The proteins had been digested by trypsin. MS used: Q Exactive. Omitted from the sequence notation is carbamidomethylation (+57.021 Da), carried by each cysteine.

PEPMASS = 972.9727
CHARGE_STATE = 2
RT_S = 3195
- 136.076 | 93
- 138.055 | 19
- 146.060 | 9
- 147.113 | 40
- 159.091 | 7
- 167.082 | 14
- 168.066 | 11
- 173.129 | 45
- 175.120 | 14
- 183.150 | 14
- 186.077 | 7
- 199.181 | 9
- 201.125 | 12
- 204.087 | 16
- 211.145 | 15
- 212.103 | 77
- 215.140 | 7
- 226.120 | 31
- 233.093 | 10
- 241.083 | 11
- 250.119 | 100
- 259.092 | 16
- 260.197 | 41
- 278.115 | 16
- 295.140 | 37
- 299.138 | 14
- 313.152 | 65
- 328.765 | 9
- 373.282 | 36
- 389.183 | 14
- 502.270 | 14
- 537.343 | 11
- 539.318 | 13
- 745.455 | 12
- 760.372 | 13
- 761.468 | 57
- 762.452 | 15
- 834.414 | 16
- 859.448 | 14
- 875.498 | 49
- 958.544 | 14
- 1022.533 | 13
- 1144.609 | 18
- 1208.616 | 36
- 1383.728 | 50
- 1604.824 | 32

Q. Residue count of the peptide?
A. Residues: 15.

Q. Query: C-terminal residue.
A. Lysine, i.e. K.

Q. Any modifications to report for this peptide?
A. Yes, it carries oxidation on M8.

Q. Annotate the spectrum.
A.
y1 +K 147.113
y2 +I 260.197
y3 +L 373.282
y7 875.498
y8 +M[+15.9949] 1022.533
y9 +W 1208.616
y13^2 834.414
b2 +NY 278.115
y9-CH4SO 1144.609
a2 250.119
internal PN 212.103
internal PQ 226.120
internal PNT-H2O 295.140
internal PNT 313.152
internal PQY 389.183
internal PQYL 502.270
immonium Y 136.076
immonium W 159.091

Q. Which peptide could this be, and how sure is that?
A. NYPNTFWM[+15.9949]NPQYLIK
Confidence: high
Could also be: nothing close

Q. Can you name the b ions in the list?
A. b2.

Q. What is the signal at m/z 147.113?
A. Peak m/z 147.113 -> y1: the last residue (K), charge 1+.